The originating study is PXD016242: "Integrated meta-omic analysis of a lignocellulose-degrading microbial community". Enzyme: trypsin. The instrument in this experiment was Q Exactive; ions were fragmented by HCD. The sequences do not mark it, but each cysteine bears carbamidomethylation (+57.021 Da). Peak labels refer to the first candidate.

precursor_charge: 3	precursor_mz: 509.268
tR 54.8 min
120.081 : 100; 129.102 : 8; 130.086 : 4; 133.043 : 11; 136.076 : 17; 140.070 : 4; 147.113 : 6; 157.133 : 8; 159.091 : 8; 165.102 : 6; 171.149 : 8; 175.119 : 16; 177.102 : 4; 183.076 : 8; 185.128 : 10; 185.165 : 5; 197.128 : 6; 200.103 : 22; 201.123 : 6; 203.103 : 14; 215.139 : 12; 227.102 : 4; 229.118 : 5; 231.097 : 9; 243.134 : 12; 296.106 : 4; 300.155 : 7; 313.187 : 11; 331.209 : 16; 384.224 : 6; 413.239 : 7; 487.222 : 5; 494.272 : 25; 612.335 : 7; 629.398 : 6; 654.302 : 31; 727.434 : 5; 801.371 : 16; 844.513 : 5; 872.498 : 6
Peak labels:
- y_1 +R, 175.119
- y_3 +GV, 331.209
- y_4 +Y, 494.272
- y_5 +C, 654.302
- y_6 +F, 801.371
- b_2 +AQ, 200.103
- b_3 +L, 313.187
- b_4 +A, 384.224
- b_6 +LD, 612.335
- b_2-NH3, 183.076
- LA-CO internal, 157.133
- LA internal, 185.128
- LD-CO internal, 201.123
- LD internal, 229.118
- ALD internal, 300.155
- LALD internal, 413.239
- imm F, 120.081
- imm C(cam), 133.043
- imm Y, 136.076
Putative IDs: {"AQLALDIFCYGVR": "almost certain"}
Modified residues: only the fixed ones
Chemical formula: C69H108N18O19S
Theoretical neutral mass: 1524.7759 Da
Share of listed intensity explained: 70%
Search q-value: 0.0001
From protein: Acetate kinase (ackA, O52594)
Residues: 298-310
Species: Acetivibrio thermocellus